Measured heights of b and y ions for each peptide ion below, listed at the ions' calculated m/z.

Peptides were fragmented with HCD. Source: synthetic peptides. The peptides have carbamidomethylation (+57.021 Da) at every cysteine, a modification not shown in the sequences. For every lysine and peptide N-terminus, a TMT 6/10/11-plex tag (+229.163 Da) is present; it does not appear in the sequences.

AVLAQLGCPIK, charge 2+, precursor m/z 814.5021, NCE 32
- 301.207 = 450 b1
- 376.276 = 829 y1
- 400.276 = 739 b2
- 489.360 = 70 y2
- 513.360 = 669 b3
- 584.397 = 559 b4
- 586.413 = 999 y3
- 664.402 = 10 y10++
- 712.456 = 719 b5
- 746.443 = 230 y4
- 803.465 = 909 y5
- 825.540 = 569 b6
- 882.561 = 260 b7
- 916.549 = 509 y6
- 1042.592 = 460 b8
- 1044.607 = 340 y7
- 1115.644 = 509 y8
- 1139.644 = 30 b9
- 1228.729 = 420 y9
- 1252.729 = 460 b10
- 1327.797 = 220 y10

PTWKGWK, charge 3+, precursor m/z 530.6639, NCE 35
- 376.276 = 979 y1
- 428.271 = 310 b2
- 486.308 = 719 b4++
- 488.821 = 549 y4++
- 514.818 = 260 b5++
- 562.355 = 270 y2
- 581.860 = 709 y5++
- 607.858 = 300 b6++
- 614.350 = 150 b3
- 619.377 = 999 y3
- 632.384 = 500 y6++
- 976.634 = 50 y4

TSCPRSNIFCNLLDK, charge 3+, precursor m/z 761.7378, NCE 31
- 331.218 = 95 b1
- 376.276 = 999 y1
- 416.221 = 95 b5++
- 491.303 = 285 y2
- 578.281 = 95 b3
- 604.387 = 380 y3
- 646.835 = 48 b9++
- 717.471 = 143 y4
- 783.871 = 190 b11++
- 831.514 = 95 y5
- 840.413 = 190 b12++
- 853.466 = 48 y12++
- 896.955 = 95 b13++
- 954.469 = 666 b14++
- 976.998 = 143 y14++
- 991.544 = 143 y6
- 1138.613 = 95 y7
- 1365.740 = 143 y9

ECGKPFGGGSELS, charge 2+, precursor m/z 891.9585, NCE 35
- 219.134 = 30 y2
- 359.213 = 180 b1
- 519.243 = 80 b2
- 589.326 = 180 b6++
- 606.273 = 10 y7
- 617.836 = 120 b7++
- 632.840 = 20 y11++
- 646.347 = 120 b8++
- 674.858 = 150 b9++
- 718.374 = 290 b10++
- 782.895 = 999 b11++
- 839.437 = 310 b12++
- 850.394 = 130 y9
- 933.523 = 210 b4
- 1177.644 = 30 b6
- 1234.665 = 20 b7
- 1264.673 = 40 y11
- 1291.687 = 10 b8
- 1348.708 = 10 b9
- 1424.704 = 60 y12
- 1564.783 = 10 b11

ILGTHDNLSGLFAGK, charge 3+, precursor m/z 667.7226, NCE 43
- 343.254 = 200 b1
- 376.237 = 160 b5++
- 376.276 = 170 y1
- 411.258 = 30 y6++
- 433.297 = 470 y2
- 433.750 = 999 b6++
- 456.338 = 110 b2
- 490.772 = 739 b7++
- 504.334 = 480 y3
- 513.360 = 200 b3
- 547.314 = 110 b8++
- 590.830 = 30 b9++
- 614.407 = 509 b4
- 619.341 = 80 b10++
- 651.403 = 430 y4
- 751.466 = 50 b5
- 764.487 = 60 y5
- 821.508 = 130 y6
- 866.493 = 70 b6
- 908.540 = 160 y7
- 980.536 = 40 b7
- 1021.624 = 30 y8

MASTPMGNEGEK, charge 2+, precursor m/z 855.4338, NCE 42
- 361.211 = 899 b1
- 376.276 = 999 y1
- 432.248 = 719 b2
- 505.318 = 120 y2
- 519.280 = 819 b3
- 562.340 = 519 y3
- 620.328 = 270 b4
- 691.382 = 100 y4
- 848.421 = 80 b6
- 862.447 = 230 y6
- 1090.540 = 250 y8

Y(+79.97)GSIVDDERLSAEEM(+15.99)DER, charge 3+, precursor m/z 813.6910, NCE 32
- 175.119 = 150 y1
- 304.162 = 999 y2
- 419.188 = 20 y3
- 473.200 = 50 b1
- 530.221 = 20 b2
- 617.253 = 20 b3
- 626.285 = 50 y10++
- 672.805 = 80 b9++
- 690.807 = 490 y11++
- 695.266 = 30 y5
- 729.347 = 40 b10++
- 730.337 = 90 b4
- 748.320 = 160 y12++
- 829.406 = 70 b5
- 872.903 = 70 b13++
- 937.425 = 100 b14++
- 944.433 = 170 b6
- 982.378 = 40 y8
- 1059.460 = 430 b7
- 1068.456 = 190 b16++
- 1188.502 = 30 b8

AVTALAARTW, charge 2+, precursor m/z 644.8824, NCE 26
- 205.097 = 100 y1
- 301.207 = 420 b1
- 306.145 = 270 y2
- 400.276 = 500 b2
- 462.246 = 50 y3
- 492.314 = 999 b8++
- 501.323 = 280 b3
- 533.283 = 70 y4
- 542.837 = 480 b9++
- 572.361 = 310 b4
- 604.320 = 140 y5
- 685.445 = 390 b5
- 717.404 = 180 y6
- 756.482 = 380 b6
- 788.441 = 210 y7
- 827.519 = 240 b7
- 889.489 = 649 y8
- 988.557 = 569 y9

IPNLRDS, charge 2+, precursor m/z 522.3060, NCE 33
- 106.050 = 20 y1
- 221.077 = 100 y2
- 343.254 = 849 b1
- 351.182 = 30 y6++
- 377.178 = 30 y3
- 412.271 = 310 b5++
- 469.785 = 619 b6++
- 490.262 = 30 y4
- 554.350 = 290 b3
- 604.305 = 20 y5
- 667.434 = 130 b4
- 701.358 = 999 y6

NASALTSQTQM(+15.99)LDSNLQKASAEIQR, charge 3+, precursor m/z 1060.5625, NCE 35
- 175.119 = 233 y1
- 303.178 = 67 y2
- 344.213 = 266 b1
- 415.250 = 200 b2
- 416.262 = 200 y3
- 502.282 = 233 b3
- 545.304 = 100 y4
- 566.338 = 67 y8++
- 573.319 = 333 b4
- 616.341 = 100 y5
- 630.367 = 67 y9++
- 686.403 = 366 b5
- 686.909 = 67 y10++
- 703.373 = 166 y6
- 743.931 = 67 y11++
- 774.410 = 200 y7
- 787.451 = 999 b6
- 844.960 = 67 y13++
- 874.483 = 100 b7
- 901.502 = 67 y14++
- 1002.542 = 166 b8
- 1103.589 = 133 b9
- 1131.668 = 100 y8
- 1203.639 = 33 b18++
- 1231.648 = 67 b10
- 1259.727 = 100 y9
- 1372.811 = 33 y10
- 1418.737 = 33 y24++
- 1486.854 = 33 y11
- 1573.886 = 100 y12
- 1688.913 = 67 y13